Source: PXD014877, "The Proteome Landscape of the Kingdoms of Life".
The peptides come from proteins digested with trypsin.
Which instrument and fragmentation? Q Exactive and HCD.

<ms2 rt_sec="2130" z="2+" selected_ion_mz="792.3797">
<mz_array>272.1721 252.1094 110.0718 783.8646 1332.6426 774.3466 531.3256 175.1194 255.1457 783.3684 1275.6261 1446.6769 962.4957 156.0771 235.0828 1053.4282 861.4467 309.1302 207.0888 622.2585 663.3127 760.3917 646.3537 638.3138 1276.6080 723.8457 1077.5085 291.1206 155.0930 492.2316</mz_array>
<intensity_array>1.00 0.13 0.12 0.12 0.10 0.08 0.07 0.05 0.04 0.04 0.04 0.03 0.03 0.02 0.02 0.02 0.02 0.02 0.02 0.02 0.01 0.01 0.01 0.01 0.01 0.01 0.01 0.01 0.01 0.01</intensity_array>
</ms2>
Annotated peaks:
H immonium	110.07
y1	175.12
b2-NH3	235.08
b2	252.11
b3-H2O	291.12
b3	309.13
y5	531.33
b6	622.26
y12++	638.31
y6	646.35
y14++	723.85
y7	760.39
prec-H2O++	783.37
prec-NH3++	783.86
y8	861.45
y9	962.50
b10	1053.43
y10	1077.51
y12	1275.63
y13	1332.64
y14	1446.68
Likeliest peptide: HNGPTDTTNDGTVVR [0.90]
Modified residues: none; Molecular formula: C63H102N22O26; Calculated monoisotopic mass: 1582.7336 Da; Mass error: +7.1 ppm; Intensity explained: 43%; Bond coverage: 10 of 14; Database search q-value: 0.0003; Precursor neutral mass: 1582.745 Da; Stretches of unproven order: P4-T5, G11-V14